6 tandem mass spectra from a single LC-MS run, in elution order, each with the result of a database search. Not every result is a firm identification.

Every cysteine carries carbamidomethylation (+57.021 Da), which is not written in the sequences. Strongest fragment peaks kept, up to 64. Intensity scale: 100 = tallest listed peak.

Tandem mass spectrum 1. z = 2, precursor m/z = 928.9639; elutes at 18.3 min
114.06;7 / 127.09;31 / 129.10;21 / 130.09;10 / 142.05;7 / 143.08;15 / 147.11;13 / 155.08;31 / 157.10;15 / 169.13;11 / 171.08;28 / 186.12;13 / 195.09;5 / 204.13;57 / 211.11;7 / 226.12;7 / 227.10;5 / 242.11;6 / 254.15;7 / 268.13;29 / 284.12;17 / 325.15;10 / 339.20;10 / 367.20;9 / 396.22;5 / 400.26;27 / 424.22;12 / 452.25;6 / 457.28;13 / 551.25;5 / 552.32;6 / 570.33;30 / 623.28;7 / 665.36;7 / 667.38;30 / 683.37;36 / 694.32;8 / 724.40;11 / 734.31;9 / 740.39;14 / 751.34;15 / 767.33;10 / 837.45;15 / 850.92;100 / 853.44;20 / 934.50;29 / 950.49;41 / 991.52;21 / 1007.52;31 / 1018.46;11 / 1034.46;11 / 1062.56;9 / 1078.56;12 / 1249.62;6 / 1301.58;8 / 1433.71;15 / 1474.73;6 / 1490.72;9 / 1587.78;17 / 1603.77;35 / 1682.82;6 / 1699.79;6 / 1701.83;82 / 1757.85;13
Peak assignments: y19^2 (850.92) | y2 (204.13) | y10 (950.49) | y7 (683.37) | y18 (1603.77) | internal GP (155.08) | internal GP-28 (127.09) | y11 (1007.52) | y6 (570.33) | internal GPP(ox) (268.13) | internal P(ox)G (171.08) | y4 (400.26) | a2 (129.10) | y9 (853.44) | internal P(ox)GP(ox) (284.12) | y16 (1433.71) | internal P(ox)G-28 (143.08) | b2 (157.10) | y8 (740.39) | y2-18 (186.12) | y20 (1757.85) | y1 (147.11) | y5 (457.28) | y12 (1078.56) | b5 (424.22) | y1-17 (130.09) | a4 (339.20) | internal GPP(ox)G (325.15) | b4 (367.20) | y17 (1490.72) | b3 (254.15) | internal PP(ox) (211.11) | internal AGP (226.12) | internal GPS (242.11) | y14 (1249.62) | y19-18 (1682.82) | internal PP(ox)GP(ox)P(ox)G (551.25) | internal P(ox)P(ox) (227.10) | a5 (396.22)
Candidate peptides:
1. VGPP(ox)GPSGNAGPP(ox)GP(ox)P(ox)GPVGK 0.60
2. VGPP(ox)GPSGNAGP(ox)P(ox)GPP(ox)GPVGK 0.10
Localization is not certain.
Neutral mass: 1855.913 Da

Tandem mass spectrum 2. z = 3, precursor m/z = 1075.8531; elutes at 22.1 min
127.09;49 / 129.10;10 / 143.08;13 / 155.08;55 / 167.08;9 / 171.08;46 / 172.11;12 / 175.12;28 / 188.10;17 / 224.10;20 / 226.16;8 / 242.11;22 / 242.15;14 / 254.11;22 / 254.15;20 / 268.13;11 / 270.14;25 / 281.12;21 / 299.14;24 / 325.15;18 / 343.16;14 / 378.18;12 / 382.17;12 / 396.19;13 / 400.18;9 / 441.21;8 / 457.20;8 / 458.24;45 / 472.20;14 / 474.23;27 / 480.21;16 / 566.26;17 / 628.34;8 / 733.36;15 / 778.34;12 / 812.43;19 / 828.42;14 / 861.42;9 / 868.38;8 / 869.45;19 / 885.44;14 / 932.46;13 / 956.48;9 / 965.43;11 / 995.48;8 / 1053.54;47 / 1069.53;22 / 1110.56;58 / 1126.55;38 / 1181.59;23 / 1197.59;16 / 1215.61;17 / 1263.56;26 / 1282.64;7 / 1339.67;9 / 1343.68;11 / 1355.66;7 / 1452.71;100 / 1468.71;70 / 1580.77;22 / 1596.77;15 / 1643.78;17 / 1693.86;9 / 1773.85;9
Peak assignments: none
Candidate peptides: no reliable match
Neutral mass: 3224.537 Da

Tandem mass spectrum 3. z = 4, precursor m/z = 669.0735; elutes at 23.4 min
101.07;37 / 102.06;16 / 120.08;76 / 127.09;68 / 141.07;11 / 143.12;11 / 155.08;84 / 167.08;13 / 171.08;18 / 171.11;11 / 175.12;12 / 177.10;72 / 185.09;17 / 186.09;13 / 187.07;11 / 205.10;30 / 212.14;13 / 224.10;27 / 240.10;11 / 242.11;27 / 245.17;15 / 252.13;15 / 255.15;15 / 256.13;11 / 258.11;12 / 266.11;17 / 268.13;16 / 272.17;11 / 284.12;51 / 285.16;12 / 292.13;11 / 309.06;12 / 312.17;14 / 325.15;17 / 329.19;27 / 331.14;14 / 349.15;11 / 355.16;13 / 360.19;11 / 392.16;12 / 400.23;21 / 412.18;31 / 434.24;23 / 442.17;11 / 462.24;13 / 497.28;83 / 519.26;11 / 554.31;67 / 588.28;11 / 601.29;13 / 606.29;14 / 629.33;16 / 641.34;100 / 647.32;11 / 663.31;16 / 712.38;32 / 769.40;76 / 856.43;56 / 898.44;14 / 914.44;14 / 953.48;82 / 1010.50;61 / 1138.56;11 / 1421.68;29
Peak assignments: y7 (641.34) | internal GP (155.08) | y5 (497.28) | y11 (953.48) | imm. F (120.08) | y9 (769.40) | a2 (177.10) | internal GP-28 (127.09) | y6 (554.31) | y12 (1010.50) | y10 (856.43) | internal PGE (284.12) | imm. Q (101.07) | y8 (712.38) | internal PGEQ (412.18) | b2 (205.10) | y16 (1421.68) | internal PGS (242.11) | y3 (329.19) | internal PGS-18 (224.10) | a5 (434.24) | y4 (400.23) | internal P(ox)G (171.08) | internal PGE-18 (266.11) | internal SP (185.09) | internal GPP(ox)G (325.15) | imm. E (102.06) | internal GPP(ox) (268.13) | y2-17 (255.15) | internal GPP (252.13) | b10 (914.44) | b4-18 (331.14) | y3-17 (312.17) | internal QG (186.09) | b5 (462.24) | internal SP-18 (167.08) | y1 (175.12) | internal EQ (258.11) | internal PP(ox)GPPG (519.26) | y2 (272.17) | b3 (292.13) | b7 (647.32) | internal GL-28 (143.12) | internal GL (171.11) | internal GE (187.07) | internal EQ-18 (240.10) | b4 (349.15) | y13 (1138.56)
Candidate peptides:
1. GFSGLQGPP(ox)GPPGSPGEQGPSGASGPAGPR 0.15
2. GFSGLQGPPGPP(ox)GSPGEQGPSGASGPAGPR 0.15
3. GFSGLQGPPGPPGSP(ox)GEQGPSGASGPAGPR 0.10
Localization is not certain.
Neutral mass: 2672.265 Da

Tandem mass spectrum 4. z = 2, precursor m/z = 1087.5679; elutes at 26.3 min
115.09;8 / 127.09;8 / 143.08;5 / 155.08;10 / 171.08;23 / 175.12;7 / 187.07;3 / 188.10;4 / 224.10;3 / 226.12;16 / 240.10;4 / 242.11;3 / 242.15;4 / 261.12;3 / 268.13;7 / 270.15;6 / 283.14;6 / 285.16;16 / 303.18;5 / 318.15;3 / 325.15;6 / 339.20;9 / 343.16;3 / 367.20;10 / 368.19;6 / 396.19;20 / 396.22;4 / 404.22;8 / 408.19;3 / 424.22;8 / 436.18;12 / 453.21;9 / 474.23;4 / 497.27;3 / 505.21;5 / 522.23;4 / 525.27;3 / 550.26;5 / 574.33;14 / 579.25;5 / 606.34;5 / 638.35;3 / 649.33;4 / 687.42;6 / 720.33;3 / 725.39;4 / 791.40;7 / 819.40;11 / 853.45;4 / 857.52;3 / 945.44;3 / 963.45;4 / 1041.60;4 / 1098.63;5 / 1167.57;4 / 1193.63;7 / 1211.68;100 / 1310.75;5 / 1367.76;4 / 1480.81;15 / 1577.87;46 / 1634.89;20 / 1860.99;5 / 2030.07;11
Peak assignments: y13 (1211.68) | y17 (1577.87) | internal P(ox)G (171.08) | y18 (1634.89) | internal P(ox)GPQ (396.19) | internal PQ (226.12) | y16 (1480.81) | y6 (574.33) | y22 (2030.07) | internal PP(ox)GV (367.20) | internal GP (155.08) | internal P(ox)GPQG (453.21) | internal GP-28 (127.09) | y4 (404.22) | internal P(ox)GP (268.13) | y1 (175.12) | internal P(ox)GV (270.15) | y7 (687.42) | internal GPQ (283.14) | internal GPP(ox)G (325.15) | y3 (303.18) | b7-18 (579.25) | y12 (1098.63) | internal P(ox)GPQGP (550.26) | internal P(ox)G-28 (143.08) | y14 (1310.75) | y13^2 (606.34) | b11 (963.45) | y11 (1041.60) | y15 (1367.76) | b3-18 (240.10) | b6-18 (522.23) | b11-18 (945.44) | internal GPS (242.11) | internal P(ox)GPSGL (525.27) | y9 (857.52) | internal GPS-18 (224.10)
Candidate peptides:
1. GSP(ox)GPQGPP(ox)GVP(ox)GPSGLIGITGAR 0.55
2. GSPGP(ox)QGPP(ox)GVP(ox)GPSGLIGITGAR 0.20
Localization is not certain.
Neutral mass: 2173.121 Da

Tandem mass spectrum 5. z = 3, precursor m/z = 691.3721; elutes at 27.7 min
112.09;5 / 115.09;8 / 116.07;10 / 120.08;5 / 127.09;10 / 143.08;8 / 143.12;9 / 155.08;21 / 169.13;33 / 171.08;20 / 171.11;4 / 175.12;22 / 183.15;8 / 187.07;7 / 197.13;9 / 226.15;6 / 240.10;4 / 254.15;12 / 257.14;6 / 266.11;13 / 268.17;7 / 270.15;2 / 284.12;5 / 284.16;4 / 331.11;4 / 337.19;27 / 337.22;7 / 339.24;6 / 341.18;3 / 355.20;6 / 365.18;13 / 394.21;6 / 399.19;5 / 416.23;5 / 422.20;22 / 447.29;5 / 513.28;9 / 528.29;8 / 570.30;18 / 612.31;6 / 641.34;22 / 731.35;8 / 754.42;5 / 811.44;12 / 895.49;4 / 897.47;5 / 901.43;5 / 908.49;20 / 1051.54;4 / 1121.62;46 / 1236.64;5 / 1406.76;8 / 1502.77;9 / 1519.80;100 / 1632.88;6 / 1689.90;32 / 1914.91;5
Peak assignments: y16 (1519.80) | y12 (1121.62) | internal PV-28 (169.13) | y18 (1689.90) | y1 (175.12) | b5-18 (422.20) | internal GP (155.08) | y10 (908.49) | internal P(ox)G (171.08) | b3-18 (266.11) | b4-18 (365.18) | internal GPV (254.15) | y9 (811.44) | internal GP-28 (127.09) | internal GL-28 (143.12) | internal PV (197.13) | y16-17 (1502.77) | y6 (528.29) | internal P(ox)G-28 (143.08) | y15 (1406.76) | b2 (187.07) | internal IGP (268.17) | internal P(ox)GIDGR (612.31) | y17 (1632.88) | y8 (754.42) | internal P(ox)GID (399.19) | imm. R-17 (112.09) | b3 (284.12) | y13 (1236.64) | internal GL (171.11) | internal GLP(ox) (284.16) | internal GLP(ox)G (341.18)
Candidate peptides:
1. EGPVGLP(ox)GIDGRPGP(ox)IGPAGAR 0.70
Neutral mass: 2071.094 Da

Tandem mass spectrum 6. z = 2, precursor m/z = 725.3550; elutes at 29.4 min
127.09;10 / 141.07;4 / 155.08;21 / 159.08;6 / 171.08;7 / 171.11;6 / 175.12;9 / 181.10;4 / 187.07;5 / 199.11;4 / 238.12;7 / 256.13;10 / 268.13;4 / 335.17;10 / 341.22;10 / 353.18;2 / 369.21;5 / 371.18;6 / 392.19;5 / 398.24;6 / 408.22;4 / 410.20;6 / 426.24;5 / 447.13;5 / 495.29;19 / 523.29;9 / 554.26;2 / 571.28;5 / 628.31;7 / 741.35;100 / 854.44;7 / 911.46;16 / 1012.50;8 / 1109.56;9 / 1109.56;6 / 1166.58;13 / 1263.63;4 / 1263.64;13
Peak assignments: y7 (741.35) | internal PG (155.08) | y9 (911.46) | y12 (1166.58) | a3 (256.13) | internal PG-28 (127.09) | internal PGPTGL (523.29) | y11 (1109.56) | y1 (175.12) | y10 (1012.50) | internal P(ox)G (171.08) | y6 (628.31) | y8 (854.44) | internal PGPTG (410.20) | internal GL (171.11) | a2 (159.08) | y7^2 (371.18) | b2 (187.07) | y5 (571.28) | internal PTGL (369.21) | internal PT-18 (181.10) | y13 (1263.63) | internal P(ox)GP (268.13) | internal PT (199.11) | internal PGPT (353.18) | y5-17 (554.26)
Candidate peptides:
1. GEPGPTGLP(ox)GPP(ox)GER 0.70
Neutral mass: 1448.695 Da

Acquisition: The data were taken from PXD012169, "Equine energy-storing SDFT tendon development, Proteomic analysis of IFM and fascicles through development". The sample comes from Equus caballus. Recorded for this sample: material: superficial digital flexor tendon fascicles; time: 1-2 years. The protein sample was treated with trypsin for digestion. The mass spectrometer used for acquisition was Q Exactive.